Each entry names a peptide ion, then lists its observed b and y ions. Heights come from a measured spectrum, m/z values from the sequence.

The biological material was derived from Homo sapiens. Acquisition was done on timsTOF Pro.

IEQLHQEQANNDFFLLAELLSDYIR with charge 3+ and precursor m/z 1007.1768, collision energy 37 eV
371.193|85.2 "b3"
451.266|75.5 "y3"
566.293|89.6 "y4"
653.313|40.0 "b11 2+"
653.325|55.6 "y5"
766.409|71.9 "y6"
784.360|82.2 "b13 2+"
857.895|100.0 "b14 2+"
879.493|31.9 "y7"
914.437|45.2 "b15 2+"
1008.536|31.9 "y8"
1071.019|66.7 "b18 2+"
1071.547|89.6 "y18 2+"
1079.573|14.1 "y9"
1192.657|31.9 "y10"
1305.741|22.2 "y11"

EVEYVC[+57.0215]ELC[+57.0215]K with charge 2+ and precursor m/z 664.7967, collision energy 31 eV
307.143|88.2 "y2"
358.161|57.1 "b3"
420.228|64.6 "y3"
521.224|44.1 "b4"
549.270|69.6 "y4"
620.293|61.5 "b5"
709.301|95.0 "y5"
780.323|19.3 "b6"
808.369|100.0 "y6"
971.432|40.4 "y7"
1100.475|32.3 "y8"

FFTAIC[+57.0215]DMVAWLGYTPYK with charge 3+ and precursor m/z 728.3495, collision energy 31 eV
407.229|54.8 "y3"
671.340|63.2 "y5"
728.361|100.0 "y6"
841.445|87.4 "y7"
986.411|64.2 "b8"
1027.525|72.6 "y8"
1156.517|63.2 "b10"

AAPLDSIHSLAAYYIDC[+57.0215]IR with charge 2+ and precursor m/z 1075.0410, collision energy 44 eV
448.234|47.2 "y3"
555.277|52.8 "b6"
676.345|38.7 "y5"
805.420|54.2 "b8"
892.452|100.0 "b9"
1076.573|56.3 "b11"
1144.546|74.7 "y9"
1147.611|16.2 "b12"
1257.630|63.4 "y10"
1344.662|52.8 "y11"

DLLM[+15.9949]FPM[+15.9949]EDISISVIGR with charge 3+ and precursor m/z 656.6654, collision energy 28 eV
229.118|65.3 "b2"
342.202|46.5 "b3"
345.224|100.0 "y3"
813.897|64.7 "y14 2+"
870.439|92.5 "y15 2+"
1124.464|23.0 "b9"

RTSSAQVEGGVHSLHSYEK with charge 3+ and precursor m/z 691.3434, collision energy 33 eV
276.155|65.7 "y2"
439.219|25.7 "y3"
500.746|72.1 "y8 2+"
605.302|63.6 "b12 2+"
607.302|50.0 "y11 2+"
631.316|29.3 "b6"
648.818|72.9 "b13 2+"
705.360|62.8 "b14 2+"
721.357|100.0 "y13 2+"
730.384|42.1 "b7"
817.406|33.6 "b16 2+"
859.427|30.0 "b8"
863.426|44.3 "y7"
864.421|42.1 "y16 2+"

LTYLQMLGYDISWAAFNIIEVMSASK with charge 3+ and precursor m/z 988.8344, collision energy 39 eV
523.254|100.0 "y5"
619.826|38.5 "y11 2+"
750.385|71.4 "b6"
751.365|42.8 "y7"
863.470|11.8 "b7"
864.450|83.3 "y8"
977.534|35.4 "y9"
1091.577|54.6 "y10"
1198.581|31.1 "b10"

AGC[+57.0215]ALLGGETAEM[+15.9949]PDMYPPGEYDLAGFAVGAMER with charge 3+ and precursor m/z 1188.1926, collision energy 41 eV
304.162|79.1 "y2"
473.218|60.5 "b5"
563.261|70.2 "y5"
586.302|68.6 "b6"
662.329|54.8 "y6"
700.345|17.7 "b8"
733.366|57.3 "y7"
829.387|36.3 "b9"
880.435|52.4 "y8"
890.422|100.0 "y17 2+"
937.456|66.9 "y9"
971.954|66.9 "y18 2+"
1008.493|34.7 "y10"
1121.577|25.8 "y11"
1130.515|17.7 "b12"
1277.550|50.8 "b13"